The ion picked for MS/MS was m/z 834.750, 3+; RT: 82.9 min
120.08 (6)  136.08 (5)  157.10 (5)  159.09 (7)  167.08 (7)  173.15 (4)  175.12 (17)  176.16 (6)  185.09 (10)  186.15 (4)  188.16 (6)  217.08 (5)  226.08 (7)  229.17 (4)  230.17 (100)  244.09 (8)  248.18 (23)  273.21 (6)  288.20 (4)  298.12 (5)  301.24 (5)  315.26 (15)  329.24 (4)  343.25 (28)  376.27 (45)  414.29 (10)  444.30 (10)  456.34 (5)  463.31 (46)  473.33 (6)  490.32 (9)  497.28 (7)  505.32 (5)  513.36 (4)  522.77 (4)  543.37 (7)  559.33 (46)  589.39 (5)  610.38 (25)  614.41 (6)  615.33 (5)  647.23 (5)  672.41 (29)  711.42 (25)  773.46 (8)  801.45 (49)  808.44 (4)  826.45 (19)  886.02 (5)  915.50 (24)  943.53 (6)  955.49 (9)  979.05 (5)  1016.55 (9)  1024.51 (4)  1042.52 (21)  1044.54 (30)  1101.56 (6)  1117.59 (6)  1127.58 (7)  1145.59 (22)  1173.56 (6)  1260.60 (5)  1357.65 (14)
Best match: [TMT6plex]-ITDLENETPSMSEDTFSK[TMT6plex] (confidence 99%)
Modifications: a TMT 6/10/11-plex tag on the N-terminus and a TMT 6/10/11-plex tag on K18
Elemental formula: C101[13C]8H174N22[15N]2O40S
Matched intensity: 77%
Bonds covered: 17 of 17
Source protein: Protein bunched, class 2/F/G isoform (bun, Q24523)
Residues: 304-321
Taxon: Drosophila melanogaster
Precursor neutral mass: 2501.228 Da
Order taken from the database: none
Peak identities:
| m/z | ion |
|---|---|
| 120.08 | imm F |
| 157.10 | internal-PS-CO |
| 167.08 | internal-PS-H2O |
| 185.09 | internal-PS |
| 217.08 | internal-TD |
| 226.08 | internal-EN-H2O |
| 230.17 | tag ion |
| 244.09 | internal-EN |
| 315.26 | a1 |
| 343.25 | b1 |
| 376.27 | y1 |
| 444.30 | b2 |
| 463.31 | y2 |
| 559.33 | b3 |
| 610.38 | y3 |
| 647.23 | internal-PSMSED |
| 672.41 | b4 |
| 711.42 | y4 |
| 773.46 | a5 |
| 801.45 | b5 |
| 808.44 | y5-H2O |
| 826.45 | y5 |
| 915.50 | b6 |
| 955.49 | y6 |
| 1016.55 | a7 |
| 1024.51 | y7-H2O |
| 1042.52 | y7 |
| 1044.54 | b7 |
| 1117.59 | a8 |
| 1127.58 | b8-H2O |
| 1145.59 | b8 |
| 1173.56 | y8 |
| 1260.60 | y9 |
| 1357.65 | y10 |

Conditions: Sampled organism(s): Drosophila melanogaster. The sample: run type: fraction series; strain: w1118; material: thorax (skeletal muscle), male; mixed conditions: age 1 week and 8 weeks; fraction: 6. The sample was digested using trypsin. The measurements used Orbitrap Fusion as the mass spectrometer and HCD for fragmentation.